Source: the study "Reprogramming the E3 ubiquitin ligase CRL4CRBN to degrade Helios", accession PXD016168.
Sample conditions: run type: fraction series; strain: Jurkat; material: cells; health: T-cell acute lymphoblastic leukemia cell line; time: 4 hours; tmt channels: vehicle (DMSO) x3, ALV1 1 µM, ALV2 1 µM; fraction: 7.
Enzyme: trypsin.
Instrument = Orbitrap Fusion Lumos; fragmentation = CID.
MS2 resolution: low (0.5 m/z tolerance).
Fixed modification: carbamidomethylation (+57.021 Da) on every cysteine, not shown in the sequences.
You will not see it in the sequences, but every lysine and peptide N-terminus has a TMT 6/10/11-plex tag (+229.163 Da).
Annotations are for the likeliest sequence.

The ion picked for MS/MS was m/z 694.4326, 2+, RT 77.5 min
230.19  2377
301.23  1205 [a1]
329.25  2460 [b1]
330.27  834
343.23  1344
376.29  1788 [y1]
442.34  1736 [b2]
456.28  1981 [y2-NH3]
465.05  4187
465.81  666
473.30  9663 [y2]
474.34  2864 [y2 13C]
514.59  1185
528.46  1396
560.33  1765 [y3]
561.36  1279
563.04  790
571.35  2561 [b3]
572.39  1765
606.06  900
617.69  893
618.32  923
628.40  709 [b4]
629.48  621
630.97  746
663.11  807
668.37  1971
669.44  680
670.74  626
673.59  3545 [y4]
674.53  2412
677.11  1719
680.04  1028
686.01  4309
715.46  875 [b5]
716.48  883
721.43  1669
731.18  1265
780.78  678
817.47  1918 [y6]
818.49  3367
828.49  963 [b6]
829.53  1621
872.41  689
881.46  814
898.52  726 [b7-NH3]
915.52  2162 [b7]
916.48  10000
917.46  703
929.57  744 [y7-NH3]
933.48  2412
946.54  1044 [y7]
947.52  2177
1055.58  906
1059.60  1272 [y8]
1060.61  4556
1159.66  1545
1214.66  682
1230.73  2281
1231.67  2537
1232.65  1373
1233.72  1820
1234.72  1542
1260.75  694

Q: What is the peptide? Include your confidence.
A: VIEGSLSPK
Chance of being right: 99%
Alternative assignments: none found